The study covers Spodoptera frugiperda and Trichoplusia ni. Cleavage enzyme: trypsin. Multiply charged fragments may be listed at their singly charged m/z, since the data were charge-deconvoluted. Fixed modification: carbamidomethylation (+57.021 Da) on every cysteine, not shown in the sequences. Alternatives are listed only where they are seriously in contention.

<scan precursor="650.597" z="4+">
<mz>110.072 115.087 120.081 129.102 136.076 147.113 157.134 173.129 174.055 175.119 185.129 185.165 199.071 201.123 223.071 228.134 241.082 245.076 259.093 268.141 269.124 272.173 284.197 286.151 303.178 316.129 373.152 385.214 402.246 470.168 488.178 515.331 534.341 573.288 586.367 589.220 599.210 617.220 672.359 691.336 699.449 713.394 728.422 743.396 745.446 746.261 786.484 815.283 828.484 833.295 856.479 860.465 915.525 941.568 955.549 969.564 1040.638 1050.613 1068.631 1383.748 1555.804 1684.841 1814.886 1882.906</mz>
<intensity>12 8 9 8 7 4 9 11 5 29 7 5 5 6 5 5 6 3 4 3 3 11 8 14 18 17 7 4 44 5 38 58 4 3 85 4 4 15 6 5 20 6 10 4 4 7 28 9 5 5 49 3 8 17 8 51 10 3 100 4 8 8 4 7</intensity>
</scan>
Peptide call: IGLIHGHQIVPW[Dioxidation]GDEESLALVQR (prob. 85%); alternatively anything else (prob. 15%)
Modified residues: dioxidation on W12
Formula: C116H183N33O35
Bond coverage: 16 of 22
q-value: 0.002
Organism: Spodoptera frugiperda
Precursor neutral mass: 2598.359 Da
Residues whose order the peaks leave open: I1-L3, I4-H5, G6-H7, P11-W12, G13-D14
Identified fragments: {"Imm-H": 110.072, "LA-CO internal": 157.134, "SL-CO internal": 173.129, "y1": 175.119, "LA internal": 185.129, "SL internal": 201.123, "VQ internal": 228.134, "EE-H2O internal": 241.082, "DE internal": 245.076, "EE internal": 259.093, "b3": 284.197, "y2-NH3": 286.151, "y2": 303.178, "PW[Dioxidation] internal": 316.129, "PW[Dioxidation]G internal": 373.152, "y3": 402.246, "PW[Dioxidation]GD internal": 488.178, "y4": 515.331, "b5": 534.341, "y5": 586.367, "PW[Dioxidation]GDE internal": 617.220, "y6": 699.449, "b7": 728.422, "PW[Dioxidation]GDEE internal": 746.261, "y7": 786.484, "a8": 828.484, "b8": 856.479, "y8": 915.525, "a9": 941.568, "b9": 969.564, "a10": 1040.638, "b10-H2O": 1050.613, "b10": 1068.631, "b12": 1383.748, "b14": 1555.804, "b15": 1684.841, "b17-H2O": 1882.906}